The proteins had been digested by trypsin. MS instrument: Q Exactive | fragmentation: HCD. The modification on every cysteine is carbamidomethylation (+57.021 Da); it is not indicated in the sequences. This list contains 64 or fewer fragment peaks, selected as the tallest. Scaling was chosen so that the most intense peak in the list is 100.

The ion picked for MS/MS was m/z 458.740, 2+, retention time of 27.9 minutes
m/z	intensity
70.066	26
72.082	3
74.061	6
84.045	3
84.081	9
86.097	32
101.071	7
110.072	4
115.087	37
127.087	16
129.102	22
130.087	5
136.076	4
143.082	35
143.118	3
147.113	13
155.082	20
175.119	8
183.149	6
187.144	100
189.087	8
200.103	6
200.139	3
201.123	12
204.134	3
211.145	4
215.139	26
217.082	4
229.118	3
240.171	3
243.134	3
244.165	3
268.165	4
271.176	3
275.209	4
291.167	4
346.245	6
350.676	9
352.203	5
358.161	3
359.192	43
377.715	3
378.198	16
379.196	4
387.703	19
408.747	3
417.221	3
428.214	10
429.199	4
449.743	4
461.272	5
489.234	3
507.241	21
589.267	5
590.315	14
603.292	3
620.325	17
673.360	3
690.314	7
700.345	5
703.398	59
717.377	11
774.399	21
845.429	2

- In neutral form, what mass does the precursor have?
  By the relation M = (m/z − 1.00728) × 2, M is 915.465 Da.

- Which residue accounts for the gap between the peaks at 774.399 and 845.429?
  Measured gap 71.030 versus residue mass 71.037: a match to alanine (A).

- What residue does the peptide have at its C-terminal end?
  Lysine, written K.

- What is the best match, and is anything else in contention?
    AAGPLESSGK, secure

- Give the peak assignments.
  147.11 y(1), 204.13 y(2), 291.17 y(3), 378.20 y(4), 507.24 y(5), 620.33 y(6), 717.38 y(7), 359.19 y(7)^2, 774.40 y(8), 387.70 y(8)^2, 845.43 y(9), 143.08 b(2), 200.10 b(3), 129.10 y(1)-H2O, 130.09 y(1)-NH3, 489.23 y(5)-H2O, 700.35 y(7)-NH3, 350.68 y(7)-NH3^2, 115.09 a(2), 127.09 GP-CO internal, 155.08 GP internal, 183.15 PL-CO internal, 189.09 ES-CO internal, 211.15 PL internal, 217.08 ES internal, 243.13 LE internal, 268.17 GPL internal, 70.07 immonium P, 84.05 immonium E-H2O, 84.08 immonium K-NH3, 86.10 immonium L/I
Probably mixed in: TIIEDAKK (2+, m/z 459.27): 215.14 b(2), 275.21 y(2), 346.25 y(3), 461.27 y(4), 590.32 y(5), 703.40 y(6)